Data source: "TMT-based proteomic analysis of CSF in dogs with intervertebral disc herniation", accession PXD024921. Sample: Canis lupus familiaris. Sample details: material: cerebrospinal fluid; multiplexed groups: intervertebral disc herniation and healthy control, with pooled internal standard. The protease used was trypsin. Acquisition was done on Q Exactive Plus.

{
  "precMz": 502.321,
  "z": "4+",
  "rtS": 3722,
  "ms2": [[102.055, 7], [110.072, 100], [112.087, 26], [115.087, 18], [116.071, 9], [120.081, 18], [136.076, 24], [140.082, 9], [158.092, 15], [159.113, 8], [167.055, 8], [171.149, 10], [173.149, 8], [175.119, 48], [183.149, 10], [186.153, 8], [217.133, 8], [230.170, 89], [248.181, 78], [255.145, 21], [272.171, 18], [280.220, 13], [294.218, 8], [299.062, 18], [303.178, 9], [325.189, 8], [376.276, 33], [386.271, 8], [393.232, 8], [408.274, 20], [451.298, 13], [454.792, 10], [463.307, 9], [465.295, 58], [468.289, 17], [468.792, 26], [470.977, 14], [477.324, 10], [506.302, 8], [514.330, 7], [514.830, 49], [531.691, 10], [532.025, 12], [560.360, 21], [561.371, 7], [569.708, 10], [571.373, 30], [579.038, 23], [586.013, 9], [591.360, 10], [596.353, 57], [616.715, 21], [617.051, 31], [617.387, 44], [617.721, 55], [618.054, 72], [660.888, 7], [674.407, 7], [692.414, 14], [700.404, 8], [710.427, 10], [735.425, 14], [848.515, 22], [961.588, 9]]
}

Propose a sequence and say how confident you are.
[TMT6plex]-K[TMT6plex]VENVLIRPINPR
Assignment confidence: 0.99

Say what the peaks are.
y1 +R at 175.12, y2 +P at 272.17, y5 +PIN at 596.35, y11 2+ at 660.89, y12 2+ +V at 710.43, b1 2+ +[TMT6plex]-K[TMT6plex] at 294.22, b3 2+ +VE at 408.27, b4 2+ +N at 465.30, b5 2+ +V at 514.83, b6 2+ +L at 571.37, b8 3+ +IR at 470.98, b11 3+ +PIN at 579.04, y1-NH3 at 158.09, y2-NH3 at 255.15, y6-NH3 at 735.43, y7-NH3 at 848.52, y8-NH3 at 961.59, int PIN at 325.19, immonium E at 102.06, immonium R-NH3 at 112.09, cleaved tag at 230.17

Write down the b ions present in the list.
b1, b3, b4, b5, b6, b8 and b11.